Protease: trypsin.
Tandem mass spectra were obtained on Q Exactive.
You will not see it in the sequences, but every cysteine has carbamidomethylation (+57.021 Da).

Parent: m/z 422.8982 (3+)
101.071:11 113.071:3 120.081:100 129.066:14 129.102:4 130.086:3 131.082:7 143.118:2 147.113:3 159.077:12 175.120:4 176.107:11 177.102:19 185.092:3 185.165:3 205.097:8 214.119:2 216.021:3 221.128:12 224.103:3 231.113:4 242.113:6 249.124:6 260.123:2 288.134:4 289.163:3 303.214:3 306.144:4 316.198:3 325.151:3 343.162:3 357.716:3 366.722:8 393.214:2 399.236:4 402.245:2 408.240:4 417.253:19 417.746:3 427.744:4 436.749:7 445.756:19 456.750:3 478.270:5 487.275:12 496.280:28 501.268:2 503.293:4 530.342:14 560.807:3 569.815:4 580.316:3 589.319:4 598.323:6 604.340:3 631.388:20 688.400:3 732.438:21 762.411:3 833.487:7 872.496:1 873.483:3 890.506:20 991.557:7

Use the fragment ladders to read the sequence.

Precursor: m/z 422.8982; charge: 3+; neutral mass: 1265.673 Da.

y-ion series, C-terminus onward, starting at 19.018 (water plus a proton):
y1 147.113: +128.095 = K
y2 303.214: +156.101 = R
y3 417.253: +114.039 = N
y4 530.342: +113.089 = L/I
y5 631.388: +101.046 = T
y6 732.438: +101.050 = T
y7 833.487: +101.049 = T
y8 890.506: +57.019 = G
y9 991.557: +101.051 = T
The gap from the last y ion to the whole peptide (MH+) is 275.12, which corresponds to possibly F + Q, or K + M(+15.99) (order not shown)

From these steps alone: [gap 275.12]TGTTTLNRK. L = Leu or Ile.

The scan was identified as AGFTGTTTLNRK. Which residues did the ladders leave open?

275.12 Da is AGF, whose residues add up to 275.127.
Its calculated mass is 1265.673 Da, and the precursor gives 1265.673.

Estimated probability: 99%
Fragment annotation: y1 at 147.113 | y2 at 303.214 | y3 at 417.253 | y4 at 530.342 | y5 at 631.388 | y5^2 at 316.198 | y6 at 732.438 | y6^2 at 366.722 | y7 at 833.487 | y8 at 890.506 | y8^2 at 445.756 | y9 at 991.557 | y9^2 at 496.280 | y10^2 at 569.815 | y11^2 at 598.323 | b2 at 129.066 | y1-H2O at 129.102 | y1-NH3 at 130.086 | y6-H2O^2 at 357.716 | y7-H2O^2 at 408.240 | y8-H2O at 872.496 | y8-NH3 at 873.483 | y8-H2O^2 at 436.749 | y9-H2O^2 at 487.275 | y10-H2O^2 at 560.807 | y11-H2O^2 at 589.319 | a2 at 101.071 | int(TG-CO) at 131.082 | int(TG) at 159.077 | int(GF-CO) at 177.102 | int(GF) at 205.097 | int(FT-CO) at 221.128 | int(FT-H2O) at 231.113 | int(TGT-H2O) at 242.113 | int(FT) at 249.124 | int(TGT) at 260.123 | int(GFT-H2O) at 288.134 | int(GFT) at 306.144 | immonium F at 120.081